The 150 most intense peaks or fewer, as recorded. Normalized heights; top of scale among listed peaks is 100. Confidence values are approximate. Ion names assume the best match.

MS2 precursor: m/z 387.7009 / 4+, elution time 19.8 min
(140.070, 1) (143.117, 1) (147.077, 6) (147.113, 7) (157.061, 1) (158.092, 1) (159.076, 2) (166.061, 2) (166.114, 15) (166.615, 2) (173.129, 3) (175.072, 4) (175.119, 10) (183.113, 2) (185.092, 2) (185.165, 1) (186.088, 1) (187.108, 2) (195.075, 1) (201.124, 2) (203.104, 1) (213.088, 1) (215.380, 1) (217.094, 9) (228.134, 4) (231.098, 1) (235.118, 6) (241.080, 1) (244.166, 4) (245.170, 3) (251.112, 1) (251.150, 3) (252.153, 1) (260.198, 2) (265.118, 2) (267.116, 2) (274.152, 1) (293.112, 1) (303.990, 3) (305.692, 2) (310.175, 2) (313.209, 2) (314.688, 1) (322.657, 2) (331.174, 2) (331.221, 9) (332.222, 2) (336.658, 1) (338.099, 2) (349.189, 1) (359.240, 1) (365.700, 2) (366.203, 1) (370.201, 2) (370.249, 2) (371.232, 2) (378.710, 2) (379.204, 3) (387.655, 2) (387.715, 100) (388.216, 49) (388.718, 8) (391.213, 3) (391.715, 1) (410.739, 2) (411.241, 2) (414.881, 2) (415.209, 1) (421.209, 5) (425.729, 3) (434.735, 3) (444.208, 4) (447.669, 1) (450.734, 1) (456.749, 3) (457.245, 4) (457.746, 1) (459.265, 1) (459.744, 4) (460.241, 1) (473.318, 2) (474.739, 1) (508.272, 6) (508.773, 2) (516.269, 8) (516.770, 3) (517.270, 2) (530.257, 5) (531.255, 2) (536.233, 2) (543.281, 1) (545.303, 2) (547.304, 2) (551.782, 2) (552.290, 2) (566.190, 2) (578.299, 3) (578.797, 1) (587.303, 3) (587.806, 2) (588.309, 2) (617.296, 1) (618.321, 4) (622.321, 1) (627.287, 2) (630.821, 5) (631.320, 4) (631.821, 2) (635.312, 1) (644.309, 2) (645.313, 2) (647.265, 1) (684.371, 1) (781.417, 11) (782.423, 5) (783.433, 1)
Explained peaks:
| m/z | ion |
|---|---|
| 147.11 | y1 +K |
| 260.20 | y2 +L |
| 547.30 | y5 +SEA |
| 684.37 | y6 +H |
| 781.42 | y7 +P |
| 391.21 | y7++ |
| 459.74 | y8++ +H |
| 508.27 | y9++ +P |
| 551.78 | y10++ +S |
| 587.30 | y11++ +A |
| 630.82 | y12++ +S |
| 201.12 | b2 +LS |
| 450.73 | y8-H2O++ |
| 543.28 | y10-NH3++ |
| 578.30 | y11-H2O++ |
| 183.11 | b2-H2O |
| 173.13 | a2 |
| 635.31 | internal-PHSEAL |
| 391.72 | y7++ M+1 |
| 460.24 | y8++ M+1 |
| 508.77 | y9++ M+1 |
| 578.80 | y11-H2O++ M+1 |
| 587.81 | y11++ M+1 |
| 588.31 | y11++ M+2 |
| 631.32 | y12++ M+1 |
| 631.82 | y12++ M+2 |
| 782.42 | y7 M+1 |
| 783.43 | y7 M+2 |
Plausible peptides:
  LSSSASPHPHSEALK (confidence 99%)
Theoretical neutral mass: 1546.7740 Da; Mass error: +0.3 ppm; Protein: Vacuolar protein sorting-associated protein 8 homolog (VPS8, A0A3Q1MA47)

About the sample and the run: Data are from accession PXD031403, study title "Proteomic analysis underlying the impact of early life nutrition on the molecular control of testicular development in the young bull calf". Material from Bos taurus was analysed. Testis tissue homogenized, digested with PreOmics iST kit; label-free DDA on Q Exactive HF-X with M-Class UPLC, C18 column, 85 min gradient. Sample details: material: testes parenchyma. enzyme=trypsin. Fragmented by HCD.